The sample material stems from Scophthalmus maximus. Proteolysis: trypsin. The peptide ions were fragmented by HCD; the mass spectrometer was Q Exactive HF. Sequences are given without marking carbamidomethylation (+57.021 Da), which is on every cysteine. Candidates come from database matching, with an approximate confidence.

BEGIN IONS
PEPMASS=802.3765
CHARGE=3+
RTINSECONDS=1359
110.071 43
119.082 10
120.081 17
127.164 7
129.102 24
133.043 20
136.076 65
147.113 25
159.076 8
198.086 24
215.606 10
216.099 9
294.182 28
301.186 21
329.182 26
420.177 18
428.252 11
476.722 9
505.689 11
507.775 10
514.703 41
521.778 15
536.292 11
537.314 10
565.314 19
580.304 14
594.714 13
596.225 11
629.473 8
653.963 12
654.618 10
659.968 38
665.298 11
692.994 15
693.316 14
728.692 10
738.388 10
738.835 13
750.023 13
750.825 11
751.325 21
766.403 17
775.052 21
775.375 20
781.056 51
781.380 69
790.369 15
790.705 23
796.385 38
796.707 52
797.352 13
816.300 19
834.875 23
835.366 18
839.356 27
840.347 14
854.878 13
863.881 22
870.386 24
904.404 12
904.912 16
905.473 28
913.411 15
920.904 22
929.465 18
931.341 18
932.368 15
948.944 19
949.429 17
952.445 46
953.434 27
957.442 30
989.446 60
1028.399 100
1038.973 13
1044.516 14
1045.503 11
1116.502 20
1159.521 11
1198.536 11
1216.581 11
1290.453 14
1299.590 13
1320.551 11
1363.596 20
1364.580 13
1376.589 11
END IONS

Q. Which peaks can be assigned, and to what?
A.
147.113 y1 +K
294.182 y2 +F
580.304 y5 +ASQ
766.403 y7 +SV
929.465 y8 +Y
1044.516 y9 +D
1159.521 y10 +D
1363.596 y12 +GM(+15.99)
750.825 y13^2 +H
834.875 y15^2 +PA
870.386 y16^2 +A
920.904 y17^2 +T
989.446 y18^2 +H
1038.973 y19^2 +V
159.076 b2 +GT
216.099 b3 +G
329.182 b4 +L
428.252 b5 +V
565.314 b6 +H
905.473 b10
521.778 b11^2 +H
738.835 b15^2
863.881 b17^2 +YS
913.411 b18^2 +V
948.944 b19^2 +A
129.102 y1-H2O
1299.590 y12-CH4SO
957.442 y18-CH4SO^2
198.086 b3-H2O
854.878 b17-H2O^2
904.404 b18-H2O^2
301.186 a4
537.314 a6
796.385 precursor-H2O^3
796.707 precursor-NH3^3
110.071 immonium H
120.081 immonium F
136.076 immonium Y
904.912 b18-H2O^2 13C

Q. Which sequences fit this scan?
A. GTGLVHTAPAHGM(+15.99)DDYSVASQFK
Match probability: 0.99
Alternative assignments: none found

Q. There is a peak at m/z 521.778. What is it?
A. m/z 521.778 = b11^2; the first 11 residues (GTGLVHTAPAH), charge 2+.

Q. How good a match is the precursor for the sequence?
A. m/z calculated: 802.3779. Resulting error: -1.7 ppm.